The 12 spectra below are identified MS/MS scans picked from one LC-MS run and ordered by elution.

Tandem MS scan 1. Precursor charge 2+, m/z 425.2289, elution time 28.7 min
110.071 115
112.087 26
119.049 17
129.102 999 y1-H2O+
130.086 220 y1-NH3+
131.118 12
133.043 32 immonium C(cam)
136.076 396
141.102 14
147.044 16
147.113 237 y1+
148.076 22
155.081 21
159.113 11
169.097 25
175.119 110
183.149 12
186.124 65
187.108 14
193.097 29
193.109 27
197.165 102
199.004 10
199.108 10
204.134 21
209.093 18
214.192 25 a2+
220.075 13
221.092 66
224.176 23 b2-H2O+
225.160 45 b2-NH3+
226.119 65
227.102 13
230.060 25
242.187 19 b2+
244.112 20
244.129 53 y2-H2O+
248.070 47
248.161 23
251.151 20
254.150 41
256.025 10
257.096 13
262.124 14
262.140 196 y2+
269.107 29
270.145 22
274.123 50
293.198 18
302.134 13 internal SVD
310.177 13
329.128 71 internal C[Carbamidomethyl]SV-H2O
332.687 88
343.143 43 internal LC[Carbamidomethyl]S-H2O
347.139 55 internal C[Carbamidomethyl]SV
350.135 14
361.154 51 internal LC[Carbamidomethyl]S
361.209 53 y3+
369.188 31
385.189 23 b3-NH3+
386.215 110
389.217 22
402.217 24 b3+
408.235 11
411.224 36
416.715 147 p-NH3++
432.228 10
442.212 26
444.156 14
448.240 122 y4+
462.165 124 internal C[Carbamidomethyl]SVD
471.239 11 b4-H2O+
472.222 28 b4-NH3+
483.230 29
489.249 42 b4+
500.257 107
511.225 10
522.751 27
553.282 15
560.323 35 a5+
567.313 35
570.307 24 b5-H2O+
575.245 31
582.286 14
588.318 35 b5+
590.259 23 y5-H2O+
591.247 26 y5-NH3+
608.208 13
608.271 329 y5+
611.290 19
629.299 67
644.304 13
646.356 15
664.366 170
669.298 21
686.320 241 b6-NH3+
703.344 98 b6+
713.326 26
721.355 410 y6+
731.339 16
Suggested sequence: KLC[Carbamidomethyl]SVDK (0.99)
Formula: C35H64N10O12S
Residues whose order the peaks leave open: none

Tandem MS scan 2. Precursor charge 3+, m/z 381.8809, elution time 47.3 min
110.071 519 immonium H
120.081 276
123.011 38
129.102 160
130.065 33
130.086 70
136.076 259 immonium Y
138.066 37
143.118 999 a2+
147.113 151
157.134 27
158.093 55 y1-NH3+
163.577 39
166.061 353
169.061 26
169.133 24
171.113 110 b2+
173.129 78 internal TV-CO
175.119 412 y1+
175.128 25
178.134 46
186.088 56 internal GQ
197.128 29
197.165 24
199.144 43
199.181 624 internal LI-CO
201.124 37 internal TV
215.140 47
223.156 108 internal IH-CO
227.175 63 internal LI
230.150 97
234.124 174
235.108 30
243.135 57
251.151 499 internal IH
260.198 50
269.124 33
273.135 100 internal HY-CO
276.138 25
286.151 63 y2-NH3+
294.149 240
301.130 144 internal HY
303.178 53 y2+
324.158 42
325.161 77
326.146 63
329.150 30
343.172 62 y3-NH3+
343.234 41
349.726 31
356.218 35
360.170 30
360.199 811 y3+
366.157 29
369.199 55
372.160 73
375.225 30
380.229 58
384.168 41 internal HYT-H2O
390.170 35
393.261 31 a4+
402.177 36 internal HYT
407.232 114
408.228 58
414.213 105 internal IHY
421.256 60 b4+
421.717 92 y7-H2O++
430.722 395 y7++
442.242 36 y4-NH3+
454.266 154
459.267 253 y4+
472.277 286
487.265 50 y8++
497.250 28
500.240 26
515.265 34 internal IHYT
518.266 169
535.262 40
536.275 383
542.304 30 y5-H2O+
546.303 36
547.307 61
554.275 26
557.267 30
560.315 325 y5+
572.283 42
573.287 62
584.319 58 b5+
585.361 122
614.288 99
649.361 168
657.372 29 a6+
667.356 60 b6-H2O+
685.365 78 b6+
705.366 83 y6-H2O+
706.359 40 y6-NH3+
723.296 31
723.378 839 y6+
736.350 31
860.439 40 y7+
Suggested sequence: GLIHYTVGQR (0.99)
Formula: C51H82N16O14
Residues whose order the peaks leave open: G1-L2

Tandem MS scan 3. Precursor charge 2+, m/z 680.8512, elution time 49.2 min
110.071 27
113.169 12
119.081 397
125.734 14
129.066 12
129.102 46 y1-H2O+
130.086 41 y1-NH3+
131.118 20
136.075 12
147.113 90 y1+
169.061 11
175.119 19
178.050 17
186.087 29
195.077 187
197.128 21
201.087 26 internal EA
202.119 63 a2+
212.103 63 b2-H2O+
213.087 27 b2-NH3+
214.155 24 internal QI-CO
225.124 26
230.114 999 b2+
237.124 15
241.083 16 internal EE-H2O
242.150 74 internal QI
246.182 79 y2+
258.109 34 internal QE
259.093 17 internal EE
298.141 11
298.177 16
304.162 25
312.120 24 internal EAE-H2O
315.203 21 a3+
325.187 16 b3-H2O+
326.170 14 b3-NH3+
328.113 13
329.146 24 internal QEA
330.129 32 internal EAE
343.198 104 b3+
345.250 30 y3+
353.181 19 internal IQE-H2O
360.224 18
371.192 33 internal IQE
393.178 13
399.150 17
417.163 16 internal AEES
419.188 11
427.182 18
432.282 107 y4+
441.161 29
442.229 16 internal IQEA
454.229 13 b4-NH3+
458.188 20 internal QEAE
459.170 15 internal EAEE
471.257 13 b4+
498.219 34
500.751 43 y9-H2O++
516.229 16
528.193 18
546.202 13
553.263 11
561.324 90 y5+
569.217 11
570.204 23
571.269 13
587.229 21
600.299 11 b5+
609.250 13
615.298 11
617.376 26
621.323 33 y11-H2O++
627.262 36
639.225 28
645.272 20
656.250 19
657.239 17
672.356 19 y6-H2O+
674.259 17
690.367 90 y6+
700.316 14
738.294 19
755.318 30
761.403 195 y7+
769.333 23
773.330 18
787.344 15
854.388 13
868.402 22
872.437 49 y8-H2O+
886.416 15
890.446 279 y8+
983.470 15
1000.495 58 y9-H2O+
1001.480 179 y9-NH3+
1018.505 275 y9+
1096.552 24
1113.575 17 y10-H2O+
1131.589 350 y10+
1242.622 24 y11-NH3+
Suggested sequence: TQIQEAEESVVK (0.99)
Formula: C57H97N15O23
Residues whose order the peaks leave open: T1-Q2

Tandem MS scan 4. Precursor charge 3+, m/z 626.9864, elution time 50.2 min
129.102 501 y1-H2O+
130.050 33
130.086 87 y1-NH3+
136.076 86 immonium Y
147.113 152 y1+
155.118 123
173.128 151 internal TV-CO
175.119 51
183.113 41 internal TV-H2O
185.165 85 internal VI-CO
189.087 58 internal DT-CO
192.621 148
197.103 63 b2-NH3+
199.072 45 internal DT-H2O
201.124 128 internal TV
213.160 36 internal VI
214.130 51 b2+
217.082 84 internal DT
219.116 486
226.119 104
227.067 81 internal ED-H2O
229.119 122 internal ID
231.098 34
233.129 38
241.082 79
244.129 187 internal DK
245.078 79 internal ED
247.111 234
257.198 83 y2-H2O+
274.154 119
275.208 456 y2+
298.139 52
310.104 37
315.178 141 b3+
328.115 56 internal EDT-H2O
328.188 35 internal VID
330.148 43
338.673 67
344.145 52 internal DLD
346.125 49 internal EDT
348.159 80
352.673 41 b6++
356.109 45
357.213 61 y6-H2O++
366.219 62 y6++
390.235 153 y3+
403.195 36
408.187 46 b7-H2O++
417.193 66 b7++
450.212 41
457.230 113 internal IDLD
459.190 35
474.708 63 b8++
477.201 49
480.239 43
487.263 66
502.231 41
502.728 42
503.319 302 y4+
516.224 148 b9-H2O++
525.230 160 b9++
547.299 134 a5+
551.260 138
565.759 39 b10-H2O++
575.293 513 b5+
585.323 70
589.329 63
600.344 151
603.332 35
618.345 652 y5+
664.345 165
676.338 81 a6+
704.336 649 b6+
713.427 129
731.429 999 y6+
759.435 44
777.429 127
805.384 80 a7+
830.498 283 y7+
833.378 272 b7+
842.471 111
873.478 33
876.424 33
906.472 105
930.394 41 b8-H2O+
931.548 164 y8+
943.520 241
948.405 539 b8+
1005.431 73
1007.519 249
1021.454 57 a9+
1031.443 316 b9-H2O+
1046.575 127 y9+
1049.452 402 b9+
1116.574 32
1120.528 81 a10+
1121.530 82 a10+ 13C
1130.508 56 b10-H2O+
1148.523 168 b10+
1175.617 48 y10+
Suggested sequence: GRTPYEEDTVIDLDKK (0.99)
Formula: C81H131N21O30
Residues whose order the peaks leave open: G1-R2, P4-Y5

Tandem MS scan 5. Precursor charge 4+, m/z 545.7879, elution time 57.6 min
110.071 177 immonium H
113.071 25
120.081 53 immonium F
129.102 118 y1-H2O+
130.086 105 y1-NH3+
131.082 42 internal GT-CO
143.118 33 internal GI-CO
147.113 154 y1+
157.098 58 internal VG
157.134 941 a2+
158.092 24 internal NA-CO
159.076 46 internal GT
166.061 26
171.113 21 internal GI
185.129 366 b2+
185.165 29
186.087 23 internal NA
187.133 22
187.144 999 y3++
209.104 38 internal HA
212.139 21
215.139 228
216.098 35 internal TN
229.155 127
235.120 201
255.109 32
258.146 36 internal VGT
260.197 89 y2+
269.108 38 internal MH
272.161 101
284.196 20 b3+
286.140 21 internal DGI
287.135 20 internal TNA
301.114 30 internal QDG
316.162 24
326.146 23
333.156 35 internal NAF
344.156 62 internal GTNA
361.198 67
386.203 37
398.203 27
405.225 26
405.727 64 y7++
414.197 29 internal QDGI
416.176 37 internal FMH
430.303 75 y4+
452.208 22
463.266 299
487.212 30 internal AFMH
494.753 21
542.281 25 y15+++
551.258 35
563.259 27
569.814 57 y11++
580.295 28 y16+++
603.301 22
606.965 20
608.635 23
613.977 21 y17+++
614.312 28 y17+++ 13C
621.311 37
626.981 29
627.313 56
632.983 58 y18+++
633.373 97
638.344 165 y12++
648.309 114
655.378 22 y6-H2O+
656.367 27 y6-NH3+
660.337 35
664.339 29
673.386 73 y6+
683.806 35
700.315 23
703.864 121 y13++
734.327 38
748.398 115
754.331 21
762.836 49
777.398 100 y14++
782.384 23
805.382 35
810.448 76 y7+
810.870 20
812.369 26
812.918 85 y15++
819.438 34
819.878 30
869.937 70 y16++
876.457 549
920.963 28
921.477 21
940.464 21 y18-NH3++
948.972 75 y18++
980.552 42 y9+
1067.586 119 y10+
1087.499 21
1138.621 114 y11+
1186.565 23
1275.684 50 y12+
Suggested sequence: AIVGTNAFMHASGIHQDGILK (0.99)
Formula: C96H154N28O28S
Residues whose order the peaks leave open: A1-I2, G13-I14, Q16-D17

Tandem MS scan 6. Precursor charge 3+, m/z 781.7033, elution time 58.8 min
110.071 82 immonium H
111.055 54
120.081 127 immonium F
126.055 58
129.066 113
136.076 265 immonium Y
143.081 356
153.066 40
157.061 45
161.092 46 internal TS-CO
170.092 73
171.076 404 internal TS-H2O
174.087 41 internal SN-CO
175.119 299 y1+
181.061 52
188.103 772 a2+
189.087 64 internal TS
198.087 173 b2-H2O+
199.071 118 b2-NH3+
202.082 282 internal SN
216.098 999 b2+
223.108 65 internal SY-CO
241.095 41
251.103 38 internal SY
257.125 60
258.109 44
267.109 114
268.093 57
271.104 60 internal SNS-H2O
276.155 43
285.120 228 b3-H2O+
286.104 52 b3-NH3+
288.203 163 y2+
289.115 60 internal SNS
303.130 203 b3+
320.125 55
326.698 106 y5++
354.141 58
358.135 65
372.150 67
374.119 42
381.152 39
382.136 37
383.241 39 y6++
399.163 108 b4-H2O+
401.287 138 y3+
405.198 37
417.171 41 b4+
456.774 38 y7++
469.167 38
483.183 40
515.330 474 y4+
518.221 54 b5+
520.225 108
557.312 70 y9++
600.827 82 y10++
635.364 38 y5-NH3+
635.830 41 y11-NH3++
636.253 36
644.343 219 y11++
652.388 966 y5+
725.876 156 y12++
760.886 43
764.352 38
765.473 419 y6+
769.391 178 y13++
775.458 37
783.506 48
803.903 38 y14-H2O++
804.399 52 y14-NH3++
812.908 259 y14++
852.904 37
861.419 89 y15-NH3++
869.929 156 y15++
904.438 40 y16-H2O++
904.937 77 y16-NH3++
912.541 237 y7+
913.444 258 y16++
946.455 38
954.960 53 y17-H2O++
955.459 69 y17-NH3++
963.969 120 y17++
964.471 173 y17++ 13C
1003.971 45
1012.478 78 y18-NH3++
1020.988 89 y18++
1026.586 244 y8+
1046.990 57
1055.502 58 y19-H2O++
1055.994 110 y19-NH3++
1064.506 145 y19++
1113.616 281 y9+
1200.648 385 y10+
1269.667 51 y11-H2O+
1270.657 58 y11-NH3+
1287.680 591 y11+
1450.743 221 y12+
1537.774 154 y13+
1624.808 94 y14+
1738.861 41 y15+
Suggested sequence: NTSNTSNSSYSSSNFIHNIIR (0.99)
Formula: C97H151N31O37
Residues whose order the peaks leave open: N1-T2

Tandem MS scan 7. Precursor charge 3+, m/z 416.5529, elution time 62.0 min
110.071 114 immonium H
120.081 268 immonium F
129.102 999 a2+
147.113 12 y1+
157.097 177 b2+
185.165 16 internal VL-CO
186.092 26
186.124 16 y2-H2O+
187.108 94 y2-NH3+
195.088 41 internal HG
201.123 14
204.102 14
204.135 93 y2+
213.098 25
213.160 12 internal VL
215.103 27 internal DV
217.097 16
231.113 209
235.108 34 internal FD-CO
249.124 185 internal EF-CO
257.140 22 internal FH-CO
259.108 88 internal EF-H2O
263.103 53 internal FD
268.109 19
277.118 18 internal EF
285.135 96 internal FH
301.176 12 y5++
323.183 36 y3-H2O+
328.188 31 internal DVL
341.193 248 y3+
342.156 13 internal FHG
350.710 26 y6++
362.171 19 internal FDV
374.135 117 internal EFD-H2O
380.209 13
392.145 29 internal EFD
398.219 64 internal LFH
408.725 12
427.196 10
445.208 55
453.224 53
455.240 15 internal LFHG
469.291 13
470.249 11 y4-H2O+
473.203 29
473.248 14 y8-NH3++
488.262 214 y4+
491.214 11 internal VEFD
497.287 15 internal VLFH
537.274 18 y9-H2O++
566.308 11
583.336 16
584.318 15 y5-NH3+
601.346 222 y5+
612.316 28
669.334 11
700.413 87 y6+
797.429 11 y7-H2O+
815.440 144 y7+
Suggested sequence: GVEFDVLFHGK (0.99)
Formula: C59H86N14O16
Residues whose order the peaks leave open: G1-V2, E3-F4

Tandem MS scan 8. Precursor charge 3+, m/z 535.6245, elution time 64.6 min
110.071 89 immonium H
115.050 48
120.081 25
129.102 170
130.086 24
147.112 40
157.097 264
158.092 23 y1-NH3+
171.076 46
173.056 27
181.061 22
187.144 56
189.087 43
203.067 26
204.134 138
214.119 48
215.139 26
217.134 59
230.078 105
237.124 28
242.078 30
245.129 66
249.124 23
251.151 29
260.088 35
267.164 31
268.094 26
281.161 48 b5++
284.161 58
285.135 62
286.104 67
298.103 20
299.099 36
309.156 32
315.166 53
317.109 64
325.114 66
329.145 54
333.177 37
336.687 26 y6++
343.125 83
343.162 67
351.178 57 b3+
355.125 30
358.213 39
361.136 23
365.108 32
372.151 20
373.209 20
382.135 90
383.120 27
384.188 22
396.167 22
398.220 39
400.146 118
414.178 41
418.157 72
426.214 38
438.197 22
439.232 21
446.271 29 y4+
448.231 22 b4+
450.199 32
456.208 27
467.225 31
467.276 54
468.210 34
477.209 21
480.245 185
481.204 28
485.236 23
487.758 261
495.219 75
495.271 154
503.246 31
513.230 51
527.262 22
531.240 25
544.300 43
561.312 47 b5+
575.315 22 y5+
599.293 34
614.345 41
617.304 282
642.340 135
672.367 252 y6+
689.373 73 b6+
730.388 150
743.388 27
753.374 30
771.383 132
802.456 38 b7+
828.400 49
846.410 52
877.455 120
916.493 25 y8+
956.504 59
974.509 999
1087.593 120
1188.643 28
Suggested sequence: HVNPLQLMPELASR (0.90)
Formula: C70H117N21O20S
Residues whose order the peaks leave open: H1-N3, L11-R14
Probably mixed in: VGGDSTLPFLHFEGK (3+), giving 147.112 is y1+, 157.097 is b2+, 204.134 is y2+, 214.119 is b3+, 329.145 is b4+, 333.177 is y3+, 480.245 is y4+, 617.304 is y5+, 730.388 is y6+, 877.455 is y7+, 974.509 is y8+, 1087.593 is y9+, 1188.643 is y10+

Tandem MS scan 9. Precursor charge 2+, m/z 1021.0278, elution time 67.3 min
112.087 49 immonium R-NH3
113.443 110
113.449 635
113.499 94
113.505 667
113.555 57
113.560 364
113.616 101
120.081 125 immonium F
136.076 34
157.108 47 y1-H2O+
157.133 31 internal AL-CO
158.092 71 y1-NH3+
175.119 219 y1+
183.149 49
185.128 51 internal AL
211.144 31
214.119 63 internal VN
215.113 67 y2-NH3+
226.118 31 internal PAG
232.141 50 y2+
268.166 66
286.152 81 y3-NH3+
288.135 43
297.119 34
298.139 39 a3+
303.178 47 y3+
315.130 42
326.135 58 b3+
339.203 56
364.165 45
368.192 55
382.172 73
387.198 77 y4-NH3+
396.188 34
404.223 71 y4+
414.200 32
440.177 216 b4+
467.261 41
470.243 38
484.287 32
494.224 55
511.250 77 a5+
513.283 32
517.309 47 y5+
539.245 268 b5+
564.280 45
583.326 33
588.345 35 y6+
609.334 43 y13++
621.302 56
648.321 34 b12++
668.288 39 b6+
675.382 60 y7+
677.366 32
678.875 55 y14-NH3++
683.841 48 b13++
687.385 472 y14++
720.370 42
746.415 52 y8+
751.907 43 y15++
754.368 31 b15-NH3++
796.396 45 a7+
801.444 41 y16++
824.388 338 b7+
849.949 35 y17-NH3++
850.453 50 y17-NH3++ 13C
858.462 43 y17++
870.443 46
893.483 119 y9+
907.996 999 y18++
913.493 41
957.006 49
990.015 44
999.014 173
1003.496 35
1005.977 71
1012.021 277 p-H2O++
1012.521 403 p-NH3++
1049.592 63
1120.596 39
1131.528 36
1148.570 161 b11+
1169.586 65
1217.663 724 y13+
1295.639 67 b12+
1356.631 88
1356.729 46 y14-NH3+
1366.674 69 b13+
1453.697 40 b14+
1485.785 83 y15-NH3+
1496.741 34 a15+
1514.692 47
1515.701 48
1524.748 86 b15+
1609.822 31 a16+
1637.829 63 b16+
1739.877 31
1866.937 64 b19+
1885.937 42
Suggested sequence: [Gln->pyro-Glu]-QDVNVERPAGVFASALTAGR (0.99)
Formula: C88H141N27O29
Residues whose order the peaks leave open: Q1-D2, P8-V11

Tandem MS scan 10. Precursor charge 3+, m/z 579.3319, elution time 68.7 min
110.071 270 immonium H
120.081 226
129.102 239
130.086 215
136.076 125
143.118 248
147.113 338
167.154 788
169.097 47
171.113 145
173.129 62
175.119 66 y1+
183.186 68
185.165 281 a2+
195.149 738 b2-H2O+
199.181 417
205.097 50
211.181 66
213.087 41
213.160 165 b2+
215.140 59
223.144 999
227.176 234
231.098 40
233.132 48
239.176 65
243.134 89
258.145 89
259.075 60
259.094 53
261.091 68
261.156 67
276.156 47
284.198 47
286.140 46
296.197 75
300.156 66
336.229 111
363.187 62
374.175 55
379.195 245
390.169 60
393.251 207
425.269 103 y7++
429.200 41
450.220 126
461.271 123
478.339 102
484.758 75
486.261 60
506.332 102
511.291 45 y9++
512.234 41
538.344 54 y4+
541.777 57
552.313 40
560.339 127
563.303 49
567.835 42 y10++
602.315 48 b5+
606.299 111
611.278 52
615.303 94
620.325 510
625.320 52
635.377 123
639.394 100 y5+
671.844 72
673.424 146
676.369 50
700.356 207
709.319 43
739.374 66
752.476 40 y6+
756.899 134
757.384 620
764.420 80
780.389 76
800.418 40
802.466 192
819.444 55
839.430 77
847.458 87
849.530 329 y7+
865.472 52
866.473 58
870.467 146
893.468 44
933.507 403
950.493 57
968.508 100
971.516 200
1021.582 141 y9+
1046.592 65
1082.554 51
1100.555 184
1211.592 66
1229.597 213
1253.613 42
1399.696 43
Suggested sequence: IVIEM[Oxidation]IGDPLTHIIR (0.99)
Formula: C78H134N20O22S
Residues whose order the peaks leave open: I1-V2, I3-M5, G7-D8, H12-I14

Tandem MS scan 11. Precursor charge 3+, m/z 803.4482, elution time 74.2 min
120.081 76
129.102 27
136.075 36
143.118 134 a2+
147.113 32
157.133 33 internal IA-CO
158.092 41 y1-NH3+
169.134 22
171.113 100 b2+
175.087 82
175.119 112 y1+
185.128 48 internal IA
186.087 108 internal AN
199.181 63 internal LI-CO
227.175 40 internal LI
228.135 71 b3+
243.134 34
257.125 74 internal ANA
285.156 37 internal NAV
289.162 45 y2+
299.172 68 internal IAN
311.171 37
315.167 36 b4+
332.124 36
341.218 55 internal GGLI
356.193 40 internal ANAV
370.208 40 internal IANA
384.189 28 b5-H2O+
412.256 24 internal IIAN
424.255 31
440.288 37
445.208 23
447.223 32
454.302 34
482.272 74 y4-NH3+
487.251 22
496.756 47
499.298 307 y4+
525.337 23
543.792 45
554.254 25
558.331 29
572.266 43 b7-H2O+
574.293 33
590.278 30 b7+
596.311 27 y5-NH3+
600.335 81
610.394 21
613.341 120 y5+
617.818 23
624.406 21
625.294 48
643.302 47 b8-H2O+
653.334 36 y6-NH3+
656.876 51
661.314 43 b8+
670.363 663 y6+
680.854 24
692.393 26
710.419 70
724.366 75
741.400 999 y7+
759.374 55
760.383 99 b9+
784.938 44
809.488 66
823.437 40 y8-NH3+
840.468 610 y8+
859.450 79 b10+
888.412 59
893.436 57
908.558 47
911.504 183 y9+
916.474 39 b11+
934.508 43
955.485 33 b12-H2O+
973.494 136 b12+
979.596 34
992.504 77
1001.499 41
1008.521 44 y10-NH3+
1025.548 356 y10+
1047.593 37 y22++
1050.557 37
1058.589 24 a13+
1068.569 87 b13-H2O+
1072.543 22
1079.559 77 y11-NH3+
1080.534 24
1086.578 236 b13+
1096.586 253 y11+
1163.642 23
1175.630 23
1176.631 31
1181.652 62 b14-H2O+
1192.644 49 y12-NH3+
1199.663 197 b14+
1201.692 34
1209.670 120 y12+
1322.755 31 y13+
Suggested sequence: GLGSSSTAVVGGLIIANAVAGNPLNR (0.99)
Formula: C103H178N32O34
Residues whose order the peaks leave open: G1-L2, S5-T7, P23-L24

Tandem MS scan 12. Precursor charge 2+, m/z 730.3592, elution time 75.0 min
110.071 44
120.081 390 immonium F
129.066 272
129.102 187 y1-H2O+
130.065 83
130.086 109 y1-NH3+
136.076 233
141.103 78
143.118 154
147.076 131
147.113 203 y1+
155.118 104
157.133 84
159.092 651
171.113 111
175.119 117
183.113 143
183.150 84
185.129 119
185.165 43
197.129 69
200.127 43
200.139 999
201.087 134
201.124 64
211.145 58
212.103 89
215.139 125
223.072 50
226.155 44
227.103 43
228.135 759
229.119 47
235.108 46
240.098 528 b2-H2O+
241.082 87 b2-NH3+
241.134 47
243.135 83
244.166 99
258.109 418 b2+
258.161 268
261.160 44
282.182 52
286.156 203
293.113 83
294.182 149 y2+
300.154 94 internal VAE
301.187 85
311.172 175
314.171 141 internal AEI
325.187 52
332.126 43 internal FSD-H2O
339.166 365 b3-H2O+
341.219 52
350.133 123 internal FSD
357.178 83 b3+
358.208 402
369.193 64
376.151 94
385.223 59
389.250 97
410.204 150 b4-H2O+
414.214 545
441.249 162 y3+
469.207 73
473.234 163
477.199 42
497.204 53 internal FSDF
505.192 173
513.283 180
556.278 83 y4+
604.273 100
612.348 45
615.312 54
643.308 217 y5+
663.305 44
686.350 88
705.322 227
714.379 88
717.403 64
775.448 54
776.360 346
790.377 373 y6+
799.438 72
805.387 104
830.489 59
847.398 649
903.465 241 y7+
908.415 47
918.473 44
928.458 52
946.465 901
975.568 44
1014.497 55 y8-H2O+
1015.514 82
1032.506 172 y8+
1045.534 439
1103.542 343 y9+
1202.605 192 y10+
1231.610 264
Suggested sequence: EQVAEIFSDFFK (0.99)
Formula: C69H98N14O21
Residues whose order the peaks leave open: E1-Q2

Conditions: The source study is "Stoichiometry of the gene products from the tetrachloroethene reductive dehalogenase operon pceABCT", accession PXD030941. Organism of origin: Dehalobacter restrictus. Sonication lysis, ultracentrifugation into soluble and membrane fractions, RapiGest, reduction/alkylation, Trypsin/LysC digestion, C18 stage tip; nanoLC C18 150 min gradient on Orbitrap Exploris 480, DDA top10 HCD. Protease used: trypsin. How were the spectra acquired? On Orbitrap Exploris 480, using HCD.